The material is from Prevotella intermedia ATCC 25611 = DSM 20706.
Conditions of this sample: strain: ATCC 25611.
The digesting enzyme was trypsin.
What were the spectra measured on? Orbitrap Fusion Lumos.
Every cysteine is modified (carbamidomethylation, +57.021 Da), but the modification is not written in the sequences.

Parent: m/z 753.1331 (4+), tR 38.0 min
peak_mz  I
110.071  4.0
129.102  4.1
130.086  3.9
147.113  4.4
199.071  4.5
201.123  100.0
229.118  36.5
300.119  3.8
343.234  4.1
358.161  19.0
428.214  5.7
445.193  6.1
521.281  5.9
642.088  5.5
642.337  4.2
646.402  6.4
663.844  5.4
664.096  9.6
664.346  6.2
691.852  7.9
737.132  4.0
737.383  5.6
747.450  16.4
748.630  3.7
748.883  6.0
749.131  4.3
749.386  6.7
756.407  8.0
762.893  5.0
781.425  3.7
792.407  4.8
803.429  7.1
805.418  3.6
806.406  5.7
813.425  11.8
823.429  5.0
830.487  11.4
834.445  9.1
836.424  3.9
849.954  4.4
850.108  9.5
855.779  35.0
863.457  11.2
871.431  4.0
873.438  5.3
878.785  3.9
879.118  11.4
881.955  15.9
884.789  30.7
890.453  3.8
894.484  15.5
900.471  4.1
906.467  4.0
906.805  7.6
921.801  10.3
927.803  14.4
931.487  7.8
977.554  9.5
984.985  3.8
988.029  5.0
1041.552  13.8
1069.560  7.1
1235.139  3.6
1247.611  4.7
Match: DLESPSDKYLVHNKDNIFM(+15.99)TFRPVK [99%]
Calculated monoisotopic mass: 3008.5066 Da
Mass error: -1.1 ppm
Explained intensity: 78%
Bonds covered: 16 of 24
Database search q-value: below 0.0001
Order not shown by the fragments: D1-L2, S6-K8, K14-I17, F21-R22, P23-V24
Annotation: {"110.071": "imm H", "129.102": "y1-H2O", "130.086": "y1-NH3", "147.113": "y1", "201.123": "a2", "229.118": "b2", "300.119": "internal PSD", "343.234": "y3", "358.161": "b3", "428.214": "internal PSDK", "445.193": "b4", "521.281": "y8++", "646.402": "y5", "663.844": "y22++++", "664.096": "y22++++ iso1", "664.346": "y22++++ iso2", "737.132": "p-CH4SO++++", "737.383": "p-CH4SO++++ iso1", "747.450": "y6", "748.630": "p-H2O++++", "748.883": "p-NH3++++", "749.131": "p-NH3++++ iso1", "749.386": "p-NH3++++ iso2", "756.407": "y12++", "781.425": "y13-CH4SO++", "813.425": "y13++", "823.429": "y20+++", "830.487": "y7-CH4SO", "849.954": "y14-CH4SO++", "855.779": "y21+++", "873.438": "y14-NH3++", "881.955": "y14++", "884.789": "y22+++", "894.484": "y7", "927.803": "y23+++", "931.487": "y15++", "977.554": "y8-CH4SO", "984.985": "b17++", "988.029": "y16++", "1041.552": "y8", "1069.560": "y17++", "1247.611": "b11"}